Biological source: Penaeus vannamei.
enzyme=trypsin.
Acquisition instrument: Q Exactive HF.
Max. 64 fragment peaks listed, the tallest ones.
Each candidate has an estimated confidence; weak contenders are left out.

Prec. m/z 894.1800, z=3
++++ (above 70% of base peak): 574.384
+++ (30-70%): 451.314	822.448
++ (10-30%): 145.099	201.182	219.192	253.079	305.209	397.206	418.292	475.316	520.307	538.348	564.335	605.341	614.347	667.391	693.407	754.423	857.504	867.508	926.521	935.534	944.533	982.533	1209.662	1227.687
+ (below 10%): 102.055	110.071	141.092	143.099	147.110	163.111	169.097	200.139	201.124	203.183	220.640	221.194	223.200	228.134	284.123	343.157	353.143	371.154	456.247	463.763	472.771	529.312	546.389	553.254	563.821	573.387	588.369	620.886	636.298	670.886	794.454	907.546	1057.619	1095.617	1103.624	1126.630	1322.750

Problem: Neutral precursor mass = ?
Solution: 2679.518 Da, the result of (m/z minus 1.00728) times 3.

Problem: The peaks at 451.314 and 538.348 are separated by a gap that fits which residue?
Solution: Spacing 87.034 -> serine (S), residue mass 87.032.

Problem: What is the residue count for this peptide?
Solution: The peptide has 20 residues.

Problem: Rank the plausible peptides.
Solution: [iTRAQ8plex]-LGVPGESLSTLLNIDLSESK[iTRAQ8plex], 99%

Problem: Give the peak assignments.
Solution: 574.384 [b3], 451.314 [y1], 754.423 [y4], 982.533 [y6], 538.348 [y2], 418.292 [b1], 944.533 [b7], 475.316 [b2], 926.521 [b7-H2O], 667.391 [y3], 1227.687 [b10-H2O], 867.508 [y5], 1209.662 [y8], 605.341 [y8²⁺], 857.504 [b6], 228.134 [internal LN], 546.389 [a3], 1057.619 [b8], 284.123 [internal PGE], 1095.617 [y7], 1126.630 [b9-H2O], 102.055 [immonium E], 371.154 [internal PGES], 1322.750 [y9], 201.124 [internal SL], 200.139 [internal LN-CO], 456.247 [internal LNID]

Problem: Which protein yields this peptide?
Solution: Putative UDP-glucose:glycoprotein glucosyltransferase (C7M84_012517, A0A423SYE3), residues 424 to 443; the same sequence is also encoded elsewhere (other genes: 1).

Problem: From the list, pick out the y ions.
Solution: y1, y2, y3, y4, y5, y6, y7, y8 and y9.

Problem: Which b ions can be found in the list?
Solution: b1, b2, b3, b6, b7 and b8.

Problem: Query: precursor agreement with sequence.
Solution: We calculate m/z 894.1791, so the error is +1.0 ppm.